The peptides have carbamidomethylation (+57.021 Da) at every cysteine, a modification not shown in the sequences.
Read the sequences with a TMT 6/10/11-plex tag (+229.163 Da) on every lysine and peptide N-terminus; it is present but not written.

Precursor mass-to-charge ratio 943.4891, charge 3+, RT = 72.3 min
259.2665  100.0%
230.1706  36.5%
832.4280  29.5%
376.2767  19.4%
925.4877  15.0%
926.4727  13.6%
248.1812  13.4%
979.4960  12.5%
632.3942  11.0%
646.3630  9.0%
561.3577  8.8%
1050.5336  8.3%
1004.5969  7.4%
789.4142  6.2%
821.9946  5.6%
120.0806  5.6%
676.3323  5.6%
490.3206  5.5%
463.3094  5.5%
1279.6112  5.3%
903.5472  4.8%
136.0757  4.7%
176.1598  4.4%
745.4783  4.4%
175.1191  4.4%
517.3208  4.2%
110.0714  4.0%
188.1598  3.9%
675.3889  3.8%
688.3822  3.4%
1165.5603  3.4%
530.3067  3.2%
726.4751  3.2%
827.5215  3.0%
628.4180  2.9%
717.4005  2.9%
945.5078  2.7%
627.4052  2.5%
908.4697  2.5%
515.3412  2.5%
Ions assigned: y_1 +K 376.2767 | y_2 +N 490.3206 | y_3 +A 561.3577 | y_4 +A 632.3942 | y_5 +L 745.4783 | y_7 +GT 903.5472 | y_8 +T 1004.5969 | b_3 +STV 517.3208 | b_4 +E 646.3630 | b_5 +A 717.4005 | b_6 +D 832.4280 | b_7 +F 979.4960 | b_8 +A 1050.5336 | b_9 +N[+0.9840] 1165.5603 | b_10 +N 1279.6112 | imm(F) 120.0806 | whole tag 230.1706
Assignment: STVEADFAN[+0.9840]NLGGM[+15.9949]GITGTLAANK at M+1, probability 80%; or STVEADFANN[+0.9840]LGGM[+15.9949]GITGTLAANK at M+1, probability 5%
Organism: Bacillus subtilis

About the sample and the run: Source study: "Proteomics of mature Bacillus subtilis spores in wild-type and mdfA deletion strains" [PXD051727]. Derived from Bacillus subtilis PY79. Sample details: strain: PY79; material: mature spores; extract: high pH reversed-phase peptide fraction; fraction: 4. Digestion of the proteins employed trypsin. Instrument = Orbitrap Fusion.